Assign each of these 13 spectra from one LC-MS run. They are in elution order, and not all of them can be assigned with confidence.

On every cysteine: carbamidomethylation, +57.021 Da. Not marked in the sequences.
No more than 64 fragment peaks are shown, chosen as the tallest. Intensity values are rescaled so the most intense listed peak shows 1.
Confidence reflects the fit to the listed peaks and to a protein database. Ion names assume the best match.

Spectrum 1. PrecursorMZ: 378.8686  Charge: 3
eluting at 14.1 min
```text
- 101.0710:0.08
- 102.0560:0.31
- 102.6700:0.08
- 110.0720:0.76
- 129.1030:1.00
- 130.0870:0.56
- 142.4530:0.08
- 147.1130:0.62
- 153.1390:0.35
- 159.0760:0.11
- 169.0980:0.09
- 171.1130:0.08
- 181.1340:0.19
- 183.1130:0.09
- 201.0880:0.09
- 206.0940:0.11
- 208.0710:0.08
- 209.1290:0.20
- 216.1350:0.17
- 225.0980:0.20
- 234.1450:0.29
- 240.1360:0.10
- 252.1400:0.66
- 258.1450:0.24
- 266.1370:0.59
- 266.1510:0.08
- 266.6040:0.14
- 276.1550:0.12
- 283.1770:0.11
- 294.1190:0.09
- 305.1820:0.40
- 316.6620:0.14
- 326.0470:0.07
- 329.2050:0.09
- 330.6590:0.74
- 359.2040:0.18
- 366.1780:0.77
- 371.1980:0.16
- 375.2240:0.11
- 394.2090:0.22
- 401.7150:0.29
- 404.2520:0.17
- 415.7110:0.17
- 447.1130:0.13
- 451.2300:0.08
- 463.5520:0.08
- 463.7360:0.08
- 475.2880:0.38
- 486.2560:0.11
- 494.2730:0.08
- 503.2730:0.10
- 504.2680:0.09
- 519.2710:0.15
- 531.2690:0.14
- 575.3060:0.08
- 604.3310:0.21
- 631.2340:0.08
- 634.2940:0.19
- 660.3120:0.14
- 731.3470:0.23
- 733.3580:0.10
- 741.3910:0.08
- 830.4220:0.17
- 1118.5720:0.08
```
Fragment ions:
- 129.1030: y1-H2O
- 366.1780: b7++
- 330.6590: b6++
- 147.1130: y1
- 130.0870: y1-NH3
- 305.1820: y3
- 475.2880: y5
- 234.1450: y2
- 258.1450: int. VAS
- 731.3470: b7
- 216.1350: y2-H2O
- 404.2520: y4
- 415.7110: b8++
- 830.4220: b8
- 660.3120: b6
- 240.1360: int. VAS-H2O
- 451.2300: b9++
Best candidate: MASRVDAVASK
Confidence: medium, 80%

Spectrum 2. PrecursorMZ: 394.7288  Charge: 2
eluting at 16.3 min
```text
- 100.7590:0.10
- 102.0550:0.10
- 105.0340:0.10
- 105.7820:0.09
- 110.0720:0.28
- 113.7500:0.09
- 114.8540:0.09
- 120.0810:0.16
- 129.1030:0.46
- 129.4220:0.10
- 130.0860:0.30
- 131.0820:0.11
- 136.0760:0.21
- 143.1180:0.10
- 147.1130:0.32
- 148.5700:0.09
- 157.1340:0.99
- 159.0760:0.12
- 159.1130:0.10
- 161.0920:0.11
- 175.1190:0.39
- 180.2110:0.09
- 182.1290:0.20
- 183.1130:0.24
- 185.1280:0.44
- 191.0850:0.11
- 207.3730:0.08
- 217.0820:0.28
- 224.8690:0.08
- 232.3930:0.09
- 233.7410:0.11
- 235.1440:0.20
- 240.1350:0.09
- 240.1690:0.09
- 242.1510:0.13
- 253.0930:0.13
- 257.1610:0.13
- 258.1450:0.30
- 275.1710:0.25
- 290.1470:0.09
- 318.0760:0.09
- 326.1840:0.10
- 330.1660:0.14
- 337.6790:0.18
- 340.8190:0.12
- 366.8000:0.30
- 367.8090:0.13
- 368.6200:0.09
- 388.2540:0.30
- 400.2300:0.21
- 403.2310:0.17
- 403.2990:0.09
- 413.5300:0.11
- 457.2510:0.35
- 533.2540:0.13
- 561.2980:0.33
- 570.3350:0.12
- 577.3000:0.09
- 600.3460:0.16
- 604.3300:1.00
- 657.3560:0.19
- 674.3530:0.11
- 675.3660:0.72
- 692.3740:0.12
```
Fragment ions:
- 604.3300: y5
- 157.1340: a2
- 675.3660: y6
- 129.1030: y1-H2O
- 185.1280: b2
- 147.1130: y1
- 130.0860: y1-NH3
- 258.1450: y2-NH3
- 388.2540: y3
- 275.1710: y2
- 657.3560: y6-H2O
- 330.1660: int. SEL
- 257.1610: y2-H2O
- 102.0550: Imm-E
Best candidate: LASELQK
Confidence: fairly high, 85%
Mods: none
Explained intensity: 44%

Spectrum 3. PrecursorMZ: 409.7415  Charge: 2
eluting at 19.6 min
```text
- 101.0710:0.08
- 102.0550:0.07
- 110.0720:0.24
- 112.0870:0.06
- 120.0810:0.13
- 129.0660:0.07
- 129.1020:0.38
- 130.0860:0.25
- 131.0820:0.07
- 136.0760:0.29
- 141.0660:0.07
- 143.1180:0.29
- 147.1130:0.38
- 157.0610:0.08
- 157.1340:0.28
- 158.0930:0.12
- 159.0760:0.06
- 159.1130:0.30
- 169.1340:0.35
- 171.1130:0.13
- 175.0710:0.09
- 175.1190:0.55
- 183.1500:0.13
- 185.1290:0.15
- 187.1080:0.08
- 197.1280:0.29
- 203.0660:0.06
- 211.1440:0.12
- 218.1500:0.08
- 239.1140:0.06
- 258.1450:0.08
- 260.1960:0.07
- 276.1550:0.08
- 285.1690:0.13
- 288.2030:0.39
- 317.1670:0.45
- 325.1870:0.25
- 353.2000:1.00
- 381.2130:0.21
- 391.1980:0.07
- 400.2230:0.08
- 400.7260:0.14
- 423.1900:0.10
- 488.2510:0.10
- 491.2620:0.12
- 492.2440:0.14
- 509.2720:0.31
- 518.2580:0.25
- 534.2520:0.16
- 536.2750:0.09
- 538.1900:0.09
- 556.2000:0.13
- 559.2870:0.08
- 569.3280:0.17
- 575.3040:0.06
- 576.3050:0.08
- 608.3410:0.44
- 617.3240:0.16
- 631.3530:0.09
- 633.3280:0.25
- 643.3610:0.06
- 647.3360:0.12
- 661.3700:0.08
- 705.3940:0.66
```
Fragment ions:
- 353.2000: y6++
- 705.3940: y6
- 608.3410: y5
- 129.1020: y1-H2O
- 147.1130: y1
- 509.2720: y4
- 136.0760: Imm-Y
- 325.1870: int. PVQ
- 130.0860: y1-NH3
- 381.2130: y3
- 492.2440: y4-NH3
- 183.1500: a2
- 211.1440: b2
- 491.2620: y4-H2O
- 488.2510: int. PVQY
- 559.2870: int. PVQYA
- 218.1500: y2
- 101.0710: Imm-Q
- 391.1980: int. VQY
Best candidate: IPVQYAK
Confidence: high, 98%
Mods: none
Explained intensity: 42%

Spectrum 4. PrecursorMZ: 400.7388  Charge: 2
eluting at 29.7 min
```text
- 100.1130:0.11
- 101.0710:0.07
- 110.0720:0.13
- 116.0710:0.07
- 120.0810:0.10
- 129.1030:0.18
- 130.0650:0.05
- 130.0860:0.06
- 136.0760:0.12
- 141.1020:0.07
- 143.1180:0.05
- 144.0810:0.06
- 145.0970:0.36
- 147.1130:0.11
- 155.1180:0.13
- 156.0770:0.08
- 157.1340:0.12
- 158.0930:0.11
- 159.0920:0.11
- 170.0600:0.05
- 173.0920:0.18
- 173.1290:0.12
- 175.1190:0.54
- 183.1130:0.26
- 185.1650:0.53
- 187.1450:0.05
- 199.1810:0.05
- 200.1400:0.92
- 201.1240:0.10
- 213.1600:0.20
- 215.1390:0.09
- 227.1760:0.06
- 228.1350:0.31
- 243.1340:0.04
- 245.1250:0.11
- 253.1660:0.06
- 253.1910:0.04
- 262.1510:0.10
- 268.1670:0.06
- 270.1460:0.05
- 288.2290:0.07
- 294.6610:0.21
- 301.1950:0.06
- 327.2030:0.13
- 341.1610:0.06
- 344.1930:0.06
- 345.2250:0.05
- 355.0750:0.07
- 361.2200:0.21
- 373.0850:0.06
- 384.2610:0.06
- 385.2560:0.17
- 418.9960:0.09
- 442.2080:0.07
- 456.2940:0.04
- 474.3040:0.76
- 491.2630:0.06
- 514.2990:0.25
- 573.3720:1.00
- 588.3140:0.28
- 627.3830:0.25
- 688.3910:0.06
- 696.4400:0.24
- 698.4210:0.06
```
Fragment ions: none
Best candidate: no confident match

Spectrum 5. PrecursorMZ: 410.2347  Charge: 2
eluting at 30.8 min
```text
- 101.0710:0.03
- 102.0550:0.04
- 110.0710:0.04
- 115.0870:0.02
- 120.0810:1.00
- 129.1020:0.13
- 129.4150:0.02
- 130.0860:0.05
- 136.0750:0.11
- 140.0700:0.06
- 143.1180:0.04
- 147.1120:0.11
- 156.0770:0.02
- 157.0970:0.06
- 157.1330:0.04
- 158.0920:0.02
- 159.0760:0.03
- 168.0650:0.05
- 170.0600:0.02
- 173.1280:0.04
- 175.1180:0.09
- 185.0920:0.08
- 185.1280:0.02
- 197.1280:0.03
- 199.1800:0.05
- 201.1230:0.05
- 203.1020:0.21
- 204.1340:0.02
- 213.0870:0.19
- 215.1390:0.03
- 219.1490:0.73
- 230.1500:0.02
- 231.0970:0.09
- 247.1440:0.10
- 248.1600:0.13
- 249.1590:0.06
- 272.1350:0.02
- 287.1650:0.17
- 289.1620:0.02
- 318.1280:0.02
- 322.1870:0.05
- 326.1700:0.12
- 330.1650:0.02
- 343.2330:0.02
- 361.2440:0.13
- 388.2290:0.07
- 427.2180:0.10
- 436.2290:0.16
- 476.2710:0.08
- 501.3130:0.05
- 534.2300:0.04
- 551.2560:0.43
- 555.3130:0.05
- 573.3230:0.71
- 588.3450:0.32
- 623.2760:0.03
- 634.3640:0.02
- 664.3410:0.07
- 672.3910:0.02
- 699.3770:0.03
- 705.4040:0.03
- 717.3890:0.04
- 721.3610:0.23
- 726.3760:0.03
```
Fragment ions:
- 120.0810: Imm-F
- 219.1490: a2
- 573.3230: y5
- 213.0870: int. PD
- 287.1650: y5++
- 129.1020: y1-H2O
- 361.2440: y3
- 248.1600: y2
- 326.1700: int. PDL
- 147.1120: y1
- 247.1440: b2
- 427.2180: int. PDLT
- 476.2710: y4
- 185.0920: int. PD-CO
- 130.0860: y1-NH3
- 555.3130: y5-H2O
- 215.1390: int. LT
- 197.1280: int. VP
- 672.3910: y6
- 230.1500: y2-H2O
- 330.1650: int. DLT
- 343.2330: y3-H2O
Best candidate: FVPDLTK
Confidence: fairly high, 95%
Mods: none
Explained intensity: 58%

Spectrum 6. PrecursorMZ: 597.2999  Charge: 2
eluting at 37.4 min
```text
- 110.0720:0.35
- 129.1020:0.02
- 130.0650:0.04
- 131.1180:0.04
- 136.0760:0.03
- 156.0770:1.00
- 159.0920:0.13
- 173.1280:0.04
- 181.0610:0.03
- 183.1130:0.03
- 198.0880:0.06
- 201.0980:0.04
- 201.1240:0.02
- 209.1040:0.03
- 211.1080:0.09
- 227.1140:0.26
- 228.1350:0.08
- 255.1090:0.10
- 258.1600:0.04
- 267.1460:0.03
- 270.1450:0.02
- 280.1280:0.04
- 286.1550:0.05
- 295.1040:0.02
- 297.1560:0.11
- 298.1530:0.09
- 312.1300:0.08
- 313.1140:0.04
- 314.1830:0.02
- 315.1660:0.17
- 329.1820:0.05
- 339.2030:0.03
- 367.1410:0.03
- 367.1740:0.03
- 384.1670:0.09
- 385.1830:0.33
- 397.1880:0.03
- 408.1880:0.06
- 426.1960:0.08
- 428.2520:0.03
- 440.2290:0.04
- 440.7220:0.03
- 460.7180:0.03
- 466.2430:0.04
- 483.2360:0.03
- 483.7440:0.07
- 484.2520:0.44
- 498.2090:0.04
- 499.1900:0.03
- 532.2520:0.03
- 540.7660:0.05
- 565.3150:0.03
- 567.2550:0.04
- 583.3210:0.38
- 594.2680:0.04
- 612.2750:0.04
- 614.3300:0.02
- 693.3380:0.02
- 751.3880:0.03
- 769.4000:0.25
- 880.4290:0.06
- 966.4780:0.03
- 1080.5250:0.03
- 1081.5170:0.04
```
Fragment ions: none
Best candidate: no reliable match

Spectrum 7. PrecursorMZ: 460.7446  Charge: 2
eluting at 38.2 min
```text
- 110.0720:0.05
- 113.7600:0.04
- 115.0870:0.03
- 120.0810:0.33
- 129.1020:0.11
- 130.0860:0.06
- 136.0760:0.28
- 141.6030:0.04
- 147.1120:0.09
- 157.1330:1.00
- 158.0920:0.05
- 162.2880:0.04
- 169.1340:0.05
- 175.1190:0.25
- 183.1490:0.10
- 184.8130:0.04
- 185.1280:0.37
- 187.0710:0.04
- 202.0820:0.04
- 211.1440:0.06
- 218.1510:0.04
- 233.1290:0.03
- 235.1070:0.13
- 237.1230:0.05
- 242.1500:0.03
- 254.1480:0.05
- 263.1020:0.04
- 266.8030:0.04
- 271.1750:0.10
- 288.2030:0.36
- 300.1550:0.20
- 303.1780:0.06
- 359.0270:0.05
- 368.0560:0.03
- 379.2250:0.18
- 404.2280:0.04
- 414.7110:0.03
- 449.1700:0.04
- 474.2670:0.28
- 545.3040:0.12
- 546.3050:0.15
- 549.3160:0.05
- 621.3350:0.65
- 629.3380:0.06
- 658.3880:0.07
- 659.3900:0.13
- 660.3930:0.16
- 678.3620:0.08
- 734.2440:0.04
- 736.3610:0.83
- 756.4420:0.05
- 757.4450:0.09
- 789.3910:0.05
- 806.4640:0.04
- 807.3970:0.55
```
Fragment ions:
- 157.1330: a2
- 736.3610: y6
- 621.3350: y5
- 807.3970: y7
- 185.1280: b2
- 288.2030: y2
- 120.0810: Imm-F
- 474.2670: y4
- 175.1190: y1
- 300.1550: b3
- 235.1070: int. DF-CO
- 271.1750: y2-NH3
- 158.0920: y1-NH3
- 789.3910: y7-H2O
- 187.0710: int. AD
- 263.1020: int. DF
Best candidate: LADFGELR
Confidence: fairly high, 95%
Mods: none
Explained intensity: 66%

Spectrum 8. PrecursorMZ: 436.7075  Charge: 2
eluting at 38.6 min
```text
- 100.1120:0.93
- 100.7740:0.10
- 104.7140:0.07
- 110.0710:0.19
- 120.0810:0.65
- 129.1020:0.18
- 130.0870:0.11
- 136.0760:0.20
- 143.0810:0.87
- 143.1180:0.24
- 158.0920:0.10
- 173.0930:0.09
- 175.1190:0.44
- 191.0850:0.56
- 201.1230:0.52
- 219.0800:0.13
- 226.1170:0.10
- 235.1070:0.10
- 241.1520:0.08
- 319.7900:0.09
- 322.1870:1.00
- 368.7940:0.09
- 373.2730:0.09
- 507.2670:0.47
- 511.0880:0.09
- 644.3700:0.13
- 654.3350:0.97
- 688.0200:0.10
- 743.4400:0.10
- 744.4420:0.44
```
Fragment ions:
- 322.1870: y2
- 654.3350: y5
- 120.0810: Imm-F
- 191.0850: a2
- 507.2670: y4
- 175.1190: y1
- 219.0800: b2
- 158.0920: y1-NH3
Best candidate: M[Oxidation]AFANFR
Confidence: medium, 70%

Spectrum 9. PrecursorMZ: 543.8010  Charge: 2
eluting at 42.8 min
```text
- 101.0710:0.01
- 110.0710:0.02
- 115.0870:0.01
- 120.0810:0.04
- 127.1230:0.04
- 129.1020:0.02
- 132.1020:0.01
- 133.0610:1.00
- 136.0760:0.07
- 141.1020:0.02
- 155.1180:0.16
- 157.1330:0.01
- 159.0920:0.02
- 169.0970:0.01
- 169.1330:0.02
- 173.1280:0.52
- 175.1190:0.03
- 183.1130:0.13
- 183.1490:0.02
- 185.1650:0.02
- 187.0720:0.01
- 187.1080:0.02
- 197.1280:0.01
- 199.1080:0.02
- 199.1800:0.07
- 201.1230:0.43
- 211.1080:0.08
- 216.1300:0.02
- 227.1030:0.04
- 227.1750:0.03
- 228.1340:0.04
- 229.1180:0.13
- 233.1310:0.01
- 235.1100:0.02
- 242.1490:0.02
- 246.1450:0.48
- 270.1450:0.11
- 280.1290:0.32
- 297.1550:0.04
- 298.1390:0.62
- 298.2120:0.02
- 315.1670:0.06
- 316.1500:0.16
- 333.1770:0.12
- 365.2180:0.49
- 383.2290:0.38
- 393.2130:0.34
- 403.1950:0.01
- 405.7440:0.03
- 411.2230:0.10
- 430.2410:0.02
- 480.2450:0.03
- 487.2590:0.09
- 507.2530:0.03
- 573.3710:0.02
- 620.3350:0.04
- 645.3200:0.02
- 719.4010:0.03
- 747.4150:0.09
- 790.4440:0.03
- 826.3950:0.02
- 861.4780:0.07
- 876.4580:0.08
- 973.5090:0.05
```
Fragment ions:
- 487.2590: y9++
- 747.4150: y7
- 876.4580: y8
- 973.5090: y9
- 120.0810: Imm-F
- 175.1190: y1
- 430.2410: y4
- 183.1490: a2
Best candidate: IPEGFLTGPR
Confidence: low, 60%

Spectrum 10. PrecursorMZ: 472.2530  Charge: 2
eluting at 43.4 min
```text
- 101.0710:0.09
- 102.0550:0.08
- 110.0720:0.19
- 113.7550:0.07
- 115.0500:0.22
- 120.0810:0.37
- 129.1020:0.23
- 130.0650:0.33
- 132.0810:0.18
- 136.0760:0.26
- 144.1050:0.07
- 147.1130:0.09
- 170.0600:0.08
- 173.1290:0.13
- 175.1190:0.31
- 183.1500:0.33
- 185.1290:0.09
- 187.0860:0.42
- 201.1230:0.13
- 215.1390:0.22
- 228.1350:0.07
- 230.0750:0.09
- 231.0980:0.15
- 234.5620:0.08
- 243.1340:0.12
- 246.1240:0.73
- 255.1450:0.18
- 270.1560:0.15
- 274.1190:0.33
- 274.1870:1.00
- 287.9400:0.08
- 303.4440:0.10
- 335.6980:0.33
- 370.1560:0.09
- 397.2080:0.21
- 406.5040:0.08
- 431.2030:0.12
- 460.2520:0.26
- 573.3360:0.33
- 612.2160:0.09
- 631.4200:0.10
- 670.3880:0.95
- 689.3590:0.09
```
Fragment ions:
- 274.1870: y2
- 670.3880: y6
- 246.1240: a2
- 274.1190: b2
- 335.6980: y6++
- 573.3360: y5
- 175.1190: y1
- 460.2520: y4
- 397.2080: int. PLAD
- 185.1290: int. LA
Best candidate: SWPLADVR
Confidence: fairly high, 85%
Mods: none
Explained intensity: 47%

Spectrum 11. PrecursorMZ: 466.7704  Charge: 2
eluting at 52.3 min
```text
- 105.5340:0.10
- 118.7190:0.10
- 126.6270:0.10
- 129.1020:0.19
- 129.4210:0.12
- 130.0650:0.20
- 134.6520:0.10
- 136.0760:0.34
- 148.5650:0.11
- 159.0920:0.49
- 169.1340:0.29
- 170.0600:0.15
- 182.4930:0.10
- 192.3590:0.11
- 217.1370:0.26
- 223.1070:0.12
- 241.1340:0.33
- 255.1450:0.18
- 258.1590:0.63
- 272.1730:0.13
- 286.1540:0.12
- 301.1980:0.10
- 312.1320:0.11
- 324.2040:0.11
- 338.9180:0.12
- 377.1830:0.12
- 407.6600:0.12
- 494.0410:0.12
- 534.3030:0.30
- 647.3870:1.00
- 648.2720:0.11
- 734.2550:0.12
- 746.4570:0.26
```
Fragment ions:
- 647.3870: y5
- 258.1590: a2
- 159.0920: Imm-W
- 136.0760: Imm-Y
- 534.3030: y4
- 746.4570: y6
- 255.1450: y2-NH3
- 272.1730: y2
- 286.1540: b2
Best candidate: WVIYVPR
Confidence: fairly high, 85%
Mods: none
Explained intensity: 50%

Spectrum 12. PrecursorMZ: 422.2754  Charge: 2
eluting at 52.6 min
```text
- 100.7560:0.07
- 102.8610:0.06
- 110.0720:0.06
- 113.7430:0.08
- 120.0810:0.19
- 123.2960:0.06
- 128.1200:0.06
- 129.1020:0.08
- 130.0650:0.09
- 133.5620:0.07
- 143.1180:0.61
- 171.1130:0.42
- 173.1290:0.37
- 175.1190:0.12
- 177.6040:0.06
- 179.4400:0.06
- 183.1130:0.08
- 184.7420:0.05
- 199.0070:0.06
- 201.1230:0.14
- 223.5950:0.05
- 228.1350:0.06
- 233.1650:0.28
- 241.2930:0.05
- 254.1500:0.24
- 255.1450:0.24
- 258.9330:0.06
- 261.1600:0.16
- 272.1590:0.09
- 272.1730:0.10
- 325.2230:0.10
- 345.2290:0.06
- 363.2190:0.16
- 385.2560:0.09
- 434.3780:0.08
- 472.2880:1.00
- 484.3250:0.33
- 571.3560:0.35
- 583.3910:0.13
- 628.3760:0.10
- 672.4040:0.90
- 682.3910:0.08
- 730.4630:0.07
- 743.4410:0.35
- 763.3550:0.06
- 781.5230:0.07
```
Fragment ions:
- 484.3250: y4
- 233.1650: a2
- 120.0810: Imm-F
- 261.1600: b2
- 583.3910: y5
- 175.1190: y1
- 730.4630: y6
Best candidate: LFVPVLR
Confidence: medium, 75%
Likely also present: VATVSLPR, 2+, precursor 421.76. Ions: b2 171.1130, b3 272.1590, y2 272.1730, y3 385.2560, y4 472.2880, y5 571.3560, y6 672.4040, y7 743.4410

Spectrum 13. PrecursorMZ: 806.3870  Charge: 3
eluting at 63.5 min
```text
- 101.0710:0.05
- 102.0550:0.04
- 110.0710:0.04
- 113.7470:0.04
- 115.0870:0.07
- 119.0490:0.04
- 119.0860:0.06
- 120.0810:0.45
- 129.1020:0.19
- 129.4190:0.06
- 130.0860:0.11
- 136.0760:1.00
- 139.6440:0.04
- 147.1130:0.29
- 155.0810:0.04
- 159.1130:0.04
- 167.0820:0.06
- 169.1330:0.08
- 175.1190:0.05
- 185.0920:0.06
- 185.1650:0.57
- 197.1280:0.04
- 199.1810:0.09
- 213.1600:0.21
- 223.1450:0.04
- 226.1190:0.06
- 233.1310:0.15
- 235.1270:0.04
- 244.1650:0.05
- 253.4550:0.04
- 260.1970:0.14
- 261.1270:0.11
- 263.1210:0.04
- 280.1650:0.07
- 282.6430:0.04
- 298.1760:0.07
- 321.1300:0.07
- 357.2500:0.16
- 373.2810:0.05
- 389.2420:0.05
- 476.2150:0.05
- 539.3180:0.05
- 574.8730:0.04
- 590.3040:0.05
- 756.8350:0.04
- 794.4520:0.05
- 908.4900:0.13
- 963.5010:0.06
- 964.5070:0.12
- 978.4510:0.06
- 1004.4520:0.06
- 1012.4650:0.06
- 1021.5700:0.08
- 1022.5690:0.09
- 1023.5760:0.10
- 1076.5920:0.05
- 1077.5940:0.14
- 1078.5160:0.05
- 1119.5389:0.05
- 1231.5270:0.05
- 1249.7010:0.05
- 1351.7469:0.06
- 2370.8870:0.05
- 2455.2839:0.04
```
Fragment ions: none
Best candidate: not identified

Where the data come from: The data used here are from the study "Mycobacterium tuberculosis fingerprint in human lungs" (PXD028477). Species in the dataset: Homo sapiens and Mycobacterium tuberculosis H37Rv. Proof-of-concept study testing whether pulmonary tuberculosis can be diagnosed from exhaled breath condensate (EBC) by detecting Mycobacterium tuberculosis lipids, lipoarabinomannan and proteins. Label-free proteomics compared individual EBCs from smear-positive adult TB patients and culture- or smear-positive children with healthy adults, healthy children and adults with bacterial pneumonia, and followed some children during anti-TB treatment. The sample: material: exhaled breath condensate; extract: total protein, trypsin digest. The enzyme used for digestion was trypsin. For these measurements the instrument was Q Exactive HF-X.